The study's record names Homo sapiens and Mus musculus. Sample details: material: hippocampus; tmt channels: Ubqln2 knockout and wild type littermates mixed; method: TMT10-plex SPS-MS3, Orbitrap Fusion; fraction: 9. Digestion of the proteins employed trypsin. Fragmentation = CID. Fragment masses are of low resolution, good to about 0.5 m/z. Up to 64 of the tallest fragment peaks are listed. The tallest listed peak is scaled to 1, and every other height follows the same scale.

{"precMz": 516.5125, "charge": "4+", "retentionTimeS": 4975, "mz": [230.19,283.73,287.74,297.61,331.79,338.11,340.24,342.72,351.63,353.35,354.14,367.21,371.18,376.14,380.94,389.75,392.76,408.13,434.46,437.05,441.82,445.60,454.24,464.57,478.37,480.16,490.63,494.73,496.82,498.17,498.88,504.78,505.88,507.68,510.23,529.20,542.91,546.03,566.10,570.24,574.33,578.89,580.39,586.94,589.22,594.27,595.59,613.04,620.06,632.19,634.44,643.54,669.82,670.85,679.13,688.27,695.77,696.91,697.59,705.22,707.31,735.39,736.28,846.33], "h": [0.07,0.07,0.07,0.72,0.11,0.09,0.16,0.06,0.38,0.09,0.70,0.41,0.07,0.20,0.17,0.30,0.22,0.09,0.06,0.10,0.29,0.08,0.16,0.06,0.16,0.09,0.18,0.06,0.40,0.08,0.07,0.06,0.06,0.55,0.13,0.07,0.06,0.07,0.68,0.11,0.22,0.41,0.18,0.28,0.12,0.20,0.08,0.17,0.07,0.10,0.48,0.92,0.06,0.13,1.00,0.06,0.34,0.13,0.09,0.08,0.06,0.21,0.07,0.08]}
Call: (tmt)-HLNLAENSSYMHVYR (99%)
Molecular formula: C88[13C]4H140N25[15N]O26S; Mass error: -2.3 ppm; Share of listed intensity explained: 46%; Cleavages seen: 11 of 14; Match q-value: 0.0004; Protein: Protein kinase C and casein kinase substrate in neurons protein 1 (Pacsin1, Q61644); Protein positions: 252-266; Protein's organism: Mus musculus; Order taken from the database: N7-S8, S9-Y10, Y14-R15
Assigned peaks:
y2 +YR 338.11
y3 +V 437.05
y4 +H 574.33
y4 2+ 287.74
y5 +M 705.22
y5 2+ 353.35
y7 2+ +SY 478.37
y9 2+ +NS 578.89
y10 2+ +E 643.54
y11 2+ +A 679.13
y12 2+ +L 735.39
b1 +(tmt)-H 367.21
b2 +L 480.16
b3 +N 594.27
b3 2+ 297.61
b4 +L 707.31
b4 2+ 354.14
b5 2+ +A 389.75
b6 2+ +E 454.24
y5-NH3 688.27